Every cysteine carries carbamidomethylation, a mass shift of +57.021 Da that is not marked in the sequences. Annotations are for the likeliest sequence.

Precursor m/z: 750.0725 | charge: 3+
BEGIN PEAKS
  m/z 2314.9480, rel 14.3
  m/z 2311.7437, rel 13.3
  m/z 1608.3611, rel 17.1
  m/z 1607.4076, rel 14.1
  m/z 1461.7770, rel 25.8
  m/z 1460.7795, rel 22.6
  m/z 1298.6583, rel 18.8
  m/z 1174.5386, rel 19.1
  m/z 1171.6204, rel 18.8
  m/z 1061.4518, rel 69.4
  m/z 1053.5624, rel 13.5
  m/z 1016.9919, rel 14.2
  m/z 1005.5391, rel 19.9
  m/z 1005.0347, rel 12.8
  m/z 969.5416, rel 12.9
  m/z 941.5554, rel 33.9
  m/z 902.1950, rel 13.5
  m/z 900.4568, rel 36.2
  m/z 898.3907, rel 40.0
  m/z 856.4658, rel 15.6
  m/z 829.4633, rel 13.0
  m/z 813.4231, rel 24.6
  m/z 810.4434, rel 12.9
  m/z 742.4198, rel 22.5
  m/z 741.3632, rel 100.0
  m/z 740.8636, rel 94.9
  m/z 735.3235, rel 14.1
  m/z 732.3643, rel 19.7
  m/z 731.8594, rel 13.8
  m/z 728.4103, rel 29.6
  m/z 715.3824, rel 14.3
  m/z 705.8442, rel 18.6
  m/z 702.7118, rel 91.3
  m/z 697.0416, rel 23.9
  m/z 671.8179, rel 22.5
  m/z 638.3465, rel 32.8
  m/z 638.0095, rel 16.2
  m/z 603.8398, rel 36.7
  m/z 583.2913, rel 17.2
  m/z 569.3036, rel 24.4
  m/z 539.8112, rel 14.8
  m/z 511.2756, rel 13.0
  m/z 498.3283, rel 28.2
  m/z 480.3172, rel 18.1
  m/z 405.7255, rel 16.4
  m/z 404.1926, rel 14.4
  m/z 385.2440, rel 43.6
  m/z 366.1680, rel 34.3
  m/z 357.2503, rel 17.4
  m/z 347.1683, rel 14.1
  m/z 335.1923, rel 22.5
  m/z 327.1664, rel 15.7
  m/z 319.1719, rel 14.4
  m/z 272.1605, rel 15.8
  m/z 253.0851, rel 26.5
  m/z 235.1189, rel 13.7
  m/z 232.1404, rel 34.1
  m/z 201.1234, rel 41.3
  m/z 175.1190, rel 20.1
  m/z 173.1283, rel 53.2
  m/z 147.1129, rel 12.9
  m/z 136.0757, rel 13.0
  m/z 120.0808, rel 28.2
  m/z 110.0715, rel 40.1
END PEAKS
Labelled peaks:
y1 147.1129
y3 335.1923
y5 569.3036
y7 813.4231
y8 900.4568
y10²⁺ 583.2913
y18²⁺ 1005.0347
y19²⁺ 1053.5624
y19³⁺ 702.7118
H immonium 110.0715
F immonium 120.0808
y18²⁺ 13C 1005.5391
Top hit: AAPPHQAALLLHQSPFPHSTK - 0.90
Modifications: none; Protein: FOG: RRM domain (A0A0F7SHG7); Protein positions: 160-180; Measured neutral mass: 2247.196 Da; Residues the ladder does not order: P4-L11, H12-Q13, P15-F16, P17-H18, S19-T20
Likely co-fragmented peptide: TGPALYYVDSDGSR [z=2] - y1 175.1190, y3 319.1719, b4 327.1664, y7 735.3235, y8 898.3907, y9 1061.4518, y10 1174.5386

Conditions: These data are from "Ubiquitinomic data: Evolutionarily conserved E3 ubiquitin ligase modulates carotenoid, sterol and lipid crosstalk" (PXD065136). The origin of the sample is Phaffia rhodozyma. The digest was prepared with trypsin. MS instrument: Q Exactive HF-X | fragmentation: HCD.